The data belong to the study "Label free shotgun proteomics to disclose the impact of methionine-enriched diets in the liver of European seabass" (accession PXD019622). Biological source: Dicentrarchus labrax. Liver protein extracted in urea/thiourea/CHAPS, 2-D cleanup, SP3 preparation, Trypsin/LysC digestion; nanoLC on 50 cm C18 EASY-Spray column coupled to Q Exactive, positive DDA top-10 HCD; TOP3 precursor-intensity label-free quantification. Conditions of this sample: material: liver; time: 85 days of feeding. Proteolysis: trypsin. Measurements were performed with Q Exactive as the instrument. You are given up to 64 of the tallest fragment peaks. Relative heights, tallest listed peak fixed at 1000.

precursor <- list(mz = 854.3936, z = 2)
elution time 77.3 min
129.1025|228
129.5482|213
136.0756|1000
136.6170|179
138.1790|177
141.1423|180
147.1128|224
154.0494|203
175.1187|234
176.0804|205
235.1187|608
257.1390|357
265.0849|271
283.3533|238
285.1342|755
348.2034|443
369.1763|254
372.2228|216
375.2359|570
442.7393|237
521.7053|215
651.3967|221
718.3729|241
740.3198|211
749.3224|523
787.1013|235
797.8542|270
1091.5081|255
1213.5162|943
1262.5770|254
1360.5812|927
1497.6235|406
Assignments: immonium Y (136.0756) | y1 (175.1187) | int. PH (235.1187) | int. HF-CO (257.1390) | int. HF (285.1342) | b3 (348.2034) | y3 (375.2359) | y6 (718.3729) | y12-H2O++ (740.3198) | y12++ (749.3224) | y13++ (797.8542) | y10 (1213.5162) | y11 (1360.5812)
Candidates:
1) IPHFGYC(cam)DEVDLSR	99%
Mods: carbamidomethylation on C7
Chemical formula: C75H110N20O24S
Error: +0.2 ppm
Bonds covered: 7 of 13
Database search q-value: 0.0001